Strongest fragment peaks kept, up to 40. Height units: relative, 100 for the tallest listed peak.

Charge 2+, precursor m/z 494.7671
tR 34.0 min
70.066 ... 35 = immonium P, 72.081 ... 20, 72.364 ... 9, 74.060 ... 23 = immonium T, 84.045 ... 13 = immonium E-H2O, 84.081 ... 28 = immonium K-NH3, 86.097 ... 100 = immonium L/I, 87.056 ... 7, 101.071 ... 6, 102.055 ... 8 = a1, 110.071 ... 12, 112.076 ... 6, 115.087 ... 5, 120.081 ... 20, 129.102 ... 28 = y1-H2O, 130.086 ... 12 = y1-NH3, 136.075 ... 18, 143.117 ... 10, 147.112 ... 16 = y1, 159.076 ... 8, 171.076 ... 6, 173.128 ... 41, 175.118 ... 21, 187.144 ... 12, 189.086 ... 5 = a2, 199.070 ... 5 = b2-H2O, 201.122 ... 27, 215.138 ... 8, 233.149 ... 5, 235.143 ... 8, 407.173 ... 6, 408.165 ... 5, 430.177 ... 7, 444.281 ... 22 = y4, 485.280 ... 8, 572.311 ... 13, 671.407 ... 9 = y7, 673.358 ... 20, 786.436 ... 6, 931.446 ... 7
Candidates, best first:
#1 ESTGGLPSLK, 90%
Monoisotopic mass: 987.5237 Da | Share of listed intensity explained: 49% | Bond coverage: 3 of 9 | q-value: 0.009 | From protein: Formimidoyltransferase-cyclodeaminase (NITMOv2_4516, A0A0K2GIX2) | Taxon: Nitrospira moscoviensis | Observed mass: 987.520 Da | Residues whose order the peaks leave open: E1-T3, G4-L6, P7-L9

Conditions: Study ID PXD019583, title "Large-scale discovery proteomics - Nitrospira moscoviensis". In terms of species, the sample is from Nitrospira moscoviensis. Recorded for this sample: run type: fraction series; strain: M-1; genome: NZ_CP011801.1; material: cells; medium: NOB mineral salts medium with nitrite; setting: membrane bioreactor, steady state; extract: soluble protein fraction, high pH reversed-phase fractionated; fraction: high pH fraction 3. Proteins were cut into peptides with trypsin. These spectra were measured on Q Exactive.